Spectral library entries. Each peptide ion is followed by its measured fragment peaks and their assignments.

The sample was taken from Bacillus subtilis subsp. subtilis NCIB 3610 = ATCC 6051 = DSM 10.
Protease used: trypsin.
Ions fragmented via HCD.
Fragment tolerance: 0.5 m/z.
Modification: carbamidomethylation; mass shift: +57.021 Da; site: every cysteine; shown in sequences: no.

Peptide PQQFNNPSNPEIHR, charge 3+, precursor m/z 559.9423
    {212.20, 6}
    {226.17, 23} (b2+)
    {227.18, 10}
    {228.84, 9}
    {237.16, 4}
    {243.17, 4}
    {252.21, 5}
    {278.22, 9}
    {281.17, 8}
    {285.67, 4}
    {295.21, 7}
    {299.21, 8}
    {307.14, 5}
    {308.28, 8} (b5++)
    {312.18, 13} (y2+)
    {317.36, 4}
    {326.40, 33} (y5++)
    {334.06, 5}
    {342.68, 8}
    {354.22, 26} (b3+)
    {355.24, 4} (b3+ iso1)
    {356.93, 11}
    {365.25, 13} (b6++)
    {366.30, 8}
    {374.76, 4}
    {383.18, 6} (y6++)
    {390.22, 4}
    {391.36, 4}
    {408.23, 6} (y3-NH3+)
    {425.28, 30} (y3+)
    {426.44, 10} (y3+ iso1)
    {431.36, 8}
    {434.90, 8}
    {439.88, 9}
    {448.85, 7}
    {473.26, 4} (a4+)
    {475.43, 11} (y8++)
    {484.06, 5}
    {487.16, 4}
    {496.93, 5}
    {501.16, 13} (b4+)
    {504.23, 4}
    {536.24, 4} (y4-H2O+)
    {542.23, 5}
    {554.31, 18} (y4+)
    {598.11, 10}
    {615.26, 19} (b5+)
    {616.27, 4} (b5+ iso1)
    {634.23, 7}
    {651.30, 100} (y5+)
    {652.35, 17} (y5+ iso1)
    {695.22, 7}
    {712.24, 21} (b6-NH3+)
    {713.29, 6} (b6-NH3+ iso1)
    {729.29, 33} (b6+)
    {730.28, 10} (b6+ iso1)
    {748.27, 9} (y6-NH3+)
    {765.29, 38} (y6+)
    {766.32, 11} (y6+ iso1)
    {852.38, 15} (y7+)
    {853.40, 4} (y7+ iso1)
    {863.30, 6}
    {949.44, 13} (y8+)
    {950.63, 4} (y8+ iso1)
Probability correct: 99%